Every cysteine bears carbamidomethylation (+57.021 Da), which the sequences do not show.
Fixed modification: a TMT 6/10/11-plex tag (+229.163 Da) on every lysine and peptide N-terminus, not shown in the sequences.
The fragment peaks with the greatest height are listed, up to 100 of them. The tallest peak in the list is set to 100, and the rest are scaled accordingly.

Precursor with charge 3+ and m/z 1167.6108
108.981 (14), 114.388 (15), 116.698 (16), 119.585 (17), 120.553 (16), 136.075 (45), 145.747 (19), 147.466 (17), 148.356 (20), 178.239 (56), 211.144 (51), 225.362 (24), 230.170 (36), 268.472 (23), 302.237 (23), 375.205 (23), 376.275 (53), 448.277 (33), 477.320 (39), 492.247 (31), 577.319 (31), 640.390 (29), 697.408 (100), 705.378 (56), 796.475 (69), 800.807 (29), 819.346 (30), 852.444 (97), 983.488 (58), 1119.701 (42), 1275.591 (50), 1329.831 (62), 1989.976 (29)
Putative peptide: FAEQFMYEYSINYGQAPLPLLVGYTK
Estimated confidence: confident
Alternatives: none in contention
PTMs: only the fixed ones; Mass error: -1.1 ppm; Intensity explained: 68%; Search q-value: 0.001; Taxon: Felis catus; Neutral mass: 3499.811 Da; Peptide ends: one end was not made by the enzyme; Order not shown by the fragments: F1-A2, Y7-E8, Y9-A16, P17-L18, P19-L21
Labelled peaks: 697.408 [y(4)] | 852.444 [b(5)] | 796.475 [y(5)] | 1329.831 [y(10)] | 983.488 [b(6)] | 705.378 [b(4)] | 376.275 [y(1)] | 211.144 [internal-PL] | 1275.591 [b(8)] | 136.075 [immonium Y] | 1119.701 [y(8)] | 477.320 [y(2)] | 230.170 [cleaved tag] | 448.277 [b(2)] | 577.319 [b(3)] | 640.390 [y(3)]

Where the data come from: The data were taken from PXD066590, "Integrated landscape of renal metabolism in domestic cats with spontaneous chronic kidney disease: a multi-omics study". Source organism: Felis catus. The sample: material: kidney medulla. The digesting enzyme was trypsin. These spectra were measured on Orbitrap Fusion Lumos.